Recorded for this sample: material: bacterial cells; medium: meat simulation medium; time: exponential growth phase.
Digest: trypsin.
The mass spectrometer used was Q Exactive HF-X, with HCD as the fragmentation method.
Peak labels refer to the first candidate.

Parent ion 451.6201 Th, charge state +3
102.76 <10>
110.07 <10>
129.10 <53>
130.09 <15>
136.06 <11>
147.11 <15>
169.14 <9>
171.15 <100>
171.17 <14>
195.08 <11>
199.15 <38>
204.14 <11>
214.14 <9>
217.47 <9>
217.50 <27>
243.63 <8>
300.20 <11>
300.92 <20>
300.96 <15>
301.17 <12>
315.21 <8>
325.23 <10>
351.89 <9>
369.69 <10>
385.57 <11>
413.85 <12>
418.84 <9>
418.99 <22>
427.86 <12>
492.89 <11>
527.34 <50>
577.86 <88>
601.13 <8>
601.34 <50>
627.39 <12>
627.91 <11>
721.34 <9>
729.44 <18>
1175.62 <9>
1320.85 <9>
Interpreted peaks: 147.11 is y1 +K, 601.34 is y6, 301.17 is y6²⁺, 729.44 is y7 +K, 527.34 is y10²⁺ +PVK, 351.89 is y10³⁺, 577.86 is y11²⁺ +T, 385.57 is y11³⁺, 627.39 is y12²⁺ +V, 199.15 is b2 +VV, 300.20 is b3 +T, 129.10 is y1-H2O, 130.09 is y1-NH3, 171.15 is a2, 325.23 is int PVK
Proposed sequence: VVTPVKKPATNAK
Probability: 99%
Formula: C61H109N17O17
Mass error: +14.6 ppm
Explained intensity: 62%
Residues the ladder does not order: P4-K6, P8-A12